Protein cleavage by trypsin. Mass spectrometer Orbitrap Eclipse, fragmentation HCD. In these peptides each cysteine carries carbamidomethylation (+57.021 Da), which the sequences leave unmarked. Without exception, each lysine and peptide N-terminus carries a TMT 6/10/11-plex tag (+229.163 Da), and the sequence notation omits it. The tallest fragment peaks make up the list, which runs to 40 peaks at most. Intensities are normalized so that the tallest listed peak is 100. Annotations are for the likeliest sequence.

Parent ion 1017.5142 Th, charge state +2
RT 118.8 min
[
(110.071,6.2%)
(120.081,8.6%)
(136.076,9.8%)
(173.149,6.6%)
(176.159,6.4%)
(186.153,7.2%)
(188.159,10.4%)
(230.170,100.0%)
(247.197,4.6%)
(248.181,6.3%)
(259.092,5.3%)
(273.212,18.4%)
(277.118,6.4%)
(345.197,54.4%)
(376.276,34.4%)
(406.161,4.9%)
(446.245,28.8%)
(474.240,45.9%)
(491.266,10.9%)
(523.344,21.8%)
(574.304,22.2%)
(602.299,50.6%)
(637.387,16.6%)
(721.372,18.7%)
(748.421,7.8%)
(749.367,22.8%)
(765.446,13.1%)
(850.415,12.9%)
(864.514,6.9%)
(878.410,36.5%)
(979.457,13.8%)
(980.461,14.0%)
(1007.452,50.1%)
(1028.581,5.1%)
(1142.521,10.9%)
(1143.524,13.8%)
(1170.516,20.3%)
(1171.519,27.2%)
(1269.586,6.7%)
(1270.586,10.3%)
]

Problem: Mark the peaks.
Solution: y1 +K at 376.276, y2 +F at 523.344, y3 +N at 637.387, y4 +Q at 765.446, y5 +V at 864.514, b1 +D at 345.197, b2 +E at 474.240, b3 +Q at 602.299, b4 +F at 749.367, b5 +E at 878.410, b6 +E at 1007.452, b7 +Y at 1170.516, b8 +V at 1269.586, y4-NH3 at 748.421, a2 at 446.245, a3 at 574.304, a4 at 721.372, a5 at 850.415, a6 at 979.457, a7 at 1142.521, internal-EE at 259.092, internal-FE at 277.118, internal-FEE at 406.161, Imm-F at 120.081, Imm-Y at 136.076, whole tag at 230.170, a6 M+1 at 980.461, a7 M+1 at 1143.524, b7 M+1 at 1171.519, b8 M+1 at 1270.586

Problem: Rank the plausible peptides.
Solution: DEQFEEYVQNFK
Conf.: 0.99
Alternative assignments: none in contention

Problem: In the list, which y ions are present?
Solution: y1, y2, y3, y4 and y5.

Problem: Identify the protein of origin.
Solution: Amphiphysin (Amph, Q7TQF7), residues 36 to 47.